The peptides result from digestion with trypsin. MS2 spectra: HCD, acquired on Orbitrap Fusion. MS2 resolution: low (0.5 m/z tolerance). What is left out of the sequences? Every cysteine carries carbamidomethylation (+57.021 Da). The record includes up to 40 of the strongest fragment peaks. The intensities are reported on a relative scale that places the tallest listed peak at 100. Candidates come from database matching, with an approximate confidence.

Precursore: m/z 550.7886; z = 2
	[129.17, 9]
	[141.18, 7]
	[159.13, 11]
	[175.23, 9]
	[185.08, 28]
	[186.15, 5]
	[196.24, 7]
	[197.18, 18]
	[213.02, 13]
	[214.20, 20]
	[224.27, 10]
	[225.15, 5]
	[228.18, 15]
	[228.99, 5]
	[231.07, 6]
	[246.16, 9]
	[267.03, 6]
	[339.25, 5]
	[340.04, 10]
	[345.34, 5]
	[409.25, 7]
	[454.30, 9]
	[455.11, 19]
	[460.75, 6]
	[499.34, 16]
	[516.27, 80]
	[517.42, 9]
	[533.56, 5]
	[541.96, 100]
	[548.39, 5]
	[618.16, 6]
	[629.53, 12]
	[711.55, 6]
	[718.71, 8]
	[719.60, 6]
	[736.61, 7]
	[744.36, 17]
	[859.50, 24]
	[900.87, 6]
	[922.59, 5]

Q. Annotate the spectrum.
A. 175.23 is y1; 246.16 is y2; 345.34 is y3; 516.27 is y5; 629.53 is y6; 744.36 is y7; 859.50 is y8; 228.18 is y2-H2O; 499.34 is y5-NH3; 224.27 is b2-H2O; 339.25 is b3-H2O; 340.04 is b3-NH3; 454.30 is b4-H2O; 455.11 is b4-NH3; 214.20 is a2; 541.96 is prec-H2O 2+; 517.42 is y5 iso1

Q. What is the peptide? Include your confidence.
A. QLDDLGNVAR
Certainty: near certain, 99%

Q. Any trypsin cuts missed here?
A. Missed sites: 0.

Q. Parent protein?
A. Methyl-accepting chemotaxis protein (KEC54_15885, A0A2N9AQD0), residues 72 to 81.

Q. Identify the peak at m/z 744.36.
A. Assignment for m/z 744.36: y7, i.e. the last 7 residues (DLGNVAR), charge 1+.